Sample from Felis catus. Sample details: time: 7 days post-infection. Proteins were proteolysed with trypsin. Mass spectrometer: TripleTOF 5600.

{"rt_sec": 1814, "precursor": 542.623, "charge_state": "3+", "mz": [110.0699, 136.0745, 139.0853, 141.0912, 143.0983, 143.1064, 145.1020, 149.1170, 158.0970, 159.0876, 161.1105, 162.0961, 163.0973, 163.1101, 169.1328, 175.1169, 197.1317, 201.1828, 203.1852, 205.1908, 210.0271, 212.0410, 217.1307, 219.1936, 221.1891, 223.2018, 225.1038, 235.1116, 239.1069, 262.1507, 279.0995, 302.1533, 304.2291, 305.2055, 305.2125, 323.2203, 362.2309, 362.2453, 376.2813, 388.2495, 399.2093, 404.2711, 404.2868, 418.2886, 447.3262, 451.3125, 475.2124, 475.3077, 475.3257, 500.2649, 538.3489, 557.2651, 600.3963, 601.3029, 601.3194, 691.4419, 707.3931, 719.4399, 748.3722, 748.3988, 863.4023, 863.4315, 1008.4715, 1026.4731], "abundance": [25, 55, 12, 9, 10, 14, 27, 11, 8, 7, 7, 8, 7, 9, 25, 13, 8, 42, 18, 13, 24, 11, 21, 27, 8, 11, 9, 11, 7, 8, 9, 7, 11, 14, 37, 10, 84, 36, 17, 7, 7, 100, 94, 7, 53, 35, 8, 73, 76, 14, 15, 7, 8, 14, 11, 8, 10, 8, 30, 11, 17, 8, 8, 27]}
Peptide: (+304.21)-VPVYDFTTHSR [very strong]
Modifications: an iTRAQ 8-plex tag on the N-terminus
Formula: C67[13C]7H112N19[15N]O21
Theoretical neutral mass: 1624.8516 Da
Source protein: Uridine-cytidine kinase (UCKL1, A0ABI7WUX1)
Protein positions: 243-253
Organism: Felis catus
Peak labels: 110.07 is imm(H); 136.07 is imm(Y); 175.12 is y_1+; 262.15 is y_2+; 305.21 is cleaved tag; 376.28 is a_1+; 399.21 is y_3+; 404.29 is b_1+; 500.26 is y_4+; 600.40 is b_3+; 601.30 is y_5+; 748.37 is y_6+; 863.40 is y_7+; 1008.47 is y_8-H2O+; 1026.47 is y_8+